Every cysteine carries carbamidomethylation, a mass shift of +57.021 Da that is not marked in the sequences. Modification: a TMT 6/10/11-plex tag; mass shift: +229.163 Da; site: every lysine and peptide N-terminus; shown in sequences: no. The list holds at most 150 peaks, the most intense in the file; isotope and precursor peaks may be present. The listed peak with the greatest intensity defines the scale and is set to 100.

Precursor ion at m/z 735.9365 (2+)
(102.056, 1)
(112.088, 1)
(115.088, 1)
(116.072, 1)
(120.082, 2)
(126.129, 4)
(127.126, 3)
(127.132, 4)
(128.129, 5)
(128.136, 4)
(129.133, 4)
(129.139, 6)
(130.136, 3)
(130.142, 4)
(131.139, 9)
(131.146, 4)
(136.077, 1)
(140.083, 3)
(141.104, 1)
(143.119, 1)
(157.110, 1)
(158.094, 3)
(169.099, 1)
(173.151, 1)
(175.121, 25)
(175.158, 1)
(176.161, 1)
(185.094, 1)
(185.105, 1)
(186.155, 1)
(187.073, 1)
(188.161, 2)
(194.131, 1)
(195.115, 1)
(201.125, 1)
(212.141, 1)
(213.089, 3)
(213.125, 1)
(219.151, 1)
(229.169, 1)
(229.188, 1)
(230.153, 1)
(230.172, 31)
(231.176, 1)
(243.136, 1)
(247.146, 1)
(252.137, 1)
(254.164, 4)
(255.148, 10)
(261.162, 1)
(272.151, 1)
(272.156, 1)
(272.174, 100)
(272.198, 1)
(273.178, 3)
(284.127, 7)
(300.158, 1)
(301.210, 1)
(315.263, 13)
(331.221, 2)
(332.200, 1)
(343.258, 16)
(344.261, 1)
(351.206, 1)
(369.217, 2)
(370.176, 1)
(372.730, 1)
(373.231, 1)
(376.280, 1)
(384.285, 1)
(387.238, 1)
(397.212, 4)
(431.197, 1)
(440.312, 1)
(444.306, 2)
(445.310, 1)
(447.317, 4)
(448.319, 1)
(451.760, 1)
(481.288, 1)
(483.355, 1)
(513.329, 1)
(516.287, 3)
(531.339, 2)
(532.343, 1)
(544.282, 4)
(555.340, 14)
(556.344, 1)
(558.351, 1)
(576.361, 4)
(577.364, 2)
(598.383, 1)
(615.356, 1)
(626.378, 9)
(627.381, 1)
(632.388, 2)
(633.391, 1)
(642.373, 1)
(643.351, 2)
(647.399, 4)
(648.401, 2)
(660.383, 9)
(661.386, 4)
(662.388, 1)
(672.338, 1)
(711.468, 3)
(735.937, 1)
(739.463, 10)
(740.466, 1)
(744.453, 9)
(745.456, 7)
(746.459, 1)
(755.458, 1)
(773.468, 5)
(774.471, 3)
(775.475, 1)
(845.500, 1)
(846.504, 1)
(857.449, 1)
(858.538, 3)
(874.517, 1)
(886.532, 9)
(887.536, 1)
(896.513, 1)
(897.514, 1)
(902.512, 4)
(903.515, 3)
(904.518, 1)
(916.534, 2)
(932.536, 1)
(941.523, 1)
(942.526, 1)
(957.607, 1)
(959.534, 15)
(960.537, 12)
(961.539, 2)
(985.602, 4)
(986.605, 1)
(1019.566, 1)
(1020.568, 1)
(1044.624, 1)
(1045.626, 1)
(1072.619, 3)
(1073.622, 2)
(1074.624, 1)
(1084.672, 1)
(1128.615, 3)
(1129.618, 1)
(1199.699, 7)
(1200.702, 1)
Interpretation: LPDALFVVDPR, 0.99
PTMs: only the fixed ones | Mass error: +9.5 ppm | Share of listed intensity explained: 70% | Bonds covered: 10 of 10 | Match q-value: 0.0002 | From protein: Small ribosomal subunit protein uS2 (rpsB, B8FRG5) | Position in protein: 157-167 | Protein's organism: Desulfitobacterium hafniense | Neutral mass: 1469.858 Da
Peak assignments:
y2: 272.174
tag ion: 230.172
y1: 175.121
b1: 343.258
b3: 555.340
a1: 315.263
b5: 739.463
y2-NH3: 255.148
b6: 886.532
b4: 626.378
reporter: 131.139
int(PDA): 284.127
b9: 1199.699
reporter: 129.139
reporter: 128.129
reporter: 129.133
b7: 985.602
reporter: 127.132
reporter: 126.129
y2-H2O: 254.164
int(PDAL): 397.212
reporter: 130.142
reporter: 128.136
reporter: 131.146
int(PDALF): 544.282
reporter: 127.126
y1-NH3: 158.094
y10: 1128.615
y2 13C: 273.178
reporter: 130.136
a5: 711.468
y9^2: 516.287
int(PD): 213.089
a6: 858.538
y8: 916.534
imm F: 120.082
int(PDALFV): 643.351
b8: 1084.672
y1-H2O: 157.110
int(DAL): 300.158
a7: 957.607
b6 13C: 887.536
b9 13C: 1200.702
imm R-NH3: 112.088
y3-NH3: 370.176
a4: 598.383
b3 13C: 556.344
tag ion 13C: 231.176
b5 13C: 740.466
int(ALF): 332.200
y7: 845.500
int(FV): 247.146
int(FV-CO): 219.151
b4 13C: 627.381
int(PD-CO): 185.094
b1 13C: 344.261
int(DA): 187.073
b2: 440.312
precursor^2: 735.937
y7 13C: 846.504
int(LF): 261.162
b7 13C: 986.605
y10 13C: 1129.618

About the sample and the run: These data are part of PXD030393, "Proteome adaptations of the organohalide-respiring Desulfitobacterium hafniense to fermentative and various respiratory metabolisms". Origin (species): Desulfitobacterium hafniense DCB-2. The sample: strain: DCB-2; material: cells; extract: OFF-Gel peptide fraction; fraction: 01. Cleavage enzyme: trypsin. Acquisition: HCD on Orbitrap Fusion Lumos.